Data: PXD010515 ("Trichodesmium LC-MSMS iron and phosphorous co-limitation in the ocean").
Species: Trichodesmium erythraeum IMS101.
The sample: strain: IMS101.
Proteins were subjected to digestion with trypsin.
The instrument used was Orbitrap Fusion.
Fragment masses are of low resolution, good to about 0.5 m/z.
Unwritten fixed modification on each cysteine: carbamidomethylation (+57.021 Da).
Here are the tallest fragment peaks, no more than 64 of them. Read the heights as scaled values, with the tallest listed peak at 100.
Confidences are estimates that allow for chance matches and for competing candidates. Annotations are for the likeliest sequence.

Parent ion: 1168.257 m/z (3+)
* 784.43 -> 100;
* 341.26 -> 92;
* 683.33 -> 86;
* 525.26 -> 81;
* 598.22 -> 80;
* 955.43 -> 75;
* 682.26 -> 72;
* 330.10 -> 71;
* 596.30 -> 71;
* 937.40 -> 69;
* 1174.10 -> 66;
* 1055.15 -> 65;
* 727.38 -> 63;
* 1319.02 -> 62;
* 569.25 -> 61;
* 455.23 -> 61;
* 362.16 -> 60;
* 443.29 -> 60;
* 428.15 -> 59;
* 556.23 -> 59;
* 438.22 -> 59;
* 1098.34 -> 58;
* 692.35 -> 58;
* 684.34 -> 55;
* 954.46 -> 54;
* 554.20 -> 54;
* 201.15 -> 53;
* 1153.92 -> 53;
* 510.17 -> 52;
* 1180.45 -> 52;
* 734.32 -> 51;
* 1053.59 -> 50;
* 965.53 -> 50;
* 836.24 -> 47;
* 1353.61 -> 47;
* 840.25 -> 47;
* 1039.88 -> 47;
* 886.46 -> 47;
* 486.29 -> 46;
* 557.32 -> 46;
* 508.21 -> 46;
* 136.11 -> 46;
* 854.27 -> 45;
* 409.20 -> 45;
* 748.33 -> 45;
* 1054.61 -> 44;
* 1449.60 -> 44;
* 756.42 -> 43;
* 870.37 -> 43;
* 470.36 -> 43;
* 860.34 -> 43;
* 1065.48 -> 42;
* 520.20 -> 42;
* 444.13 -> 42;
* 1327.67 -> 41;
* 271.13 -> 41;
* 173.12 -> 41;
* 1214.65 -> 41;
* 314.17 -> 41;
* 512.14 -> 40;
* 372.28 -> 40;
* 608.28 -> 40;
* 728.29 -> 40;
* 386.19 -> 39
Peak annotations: {"362.16": "y3", "525.26": "y4", "596.30": "y5", "683.33": "y6", "784.43": "y7", "954.46": "y9", "1053.59": "y10", "1055.15": "y21(2+)", "201.15": "b2", "330.10": "b3", "443.29": "b4", "556.23": "b5", "727.38": "b7", "173.12": "a2", "136.11": "Imm-Y"}
Top candidate: SLELLGNPTDIQIGELDGNGNLDAVAVTSAYNTK
How sure: highly likely
PTMs: none | Chemical formula: C150H244N40O56 | Theoretical neutral mass: 3501.7475 Da | Share of listed intensity explained: 28% | Backbone bonds with an ion: 13 of 33 | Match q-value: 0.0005 | From protein: Hemolysin-type calcium-binding region (Tery_1450, Q115T4) | Position in protein: 249-282 | Protein's organism: Trichodesmium erythraeum | Neutral mass: 3501.749 Da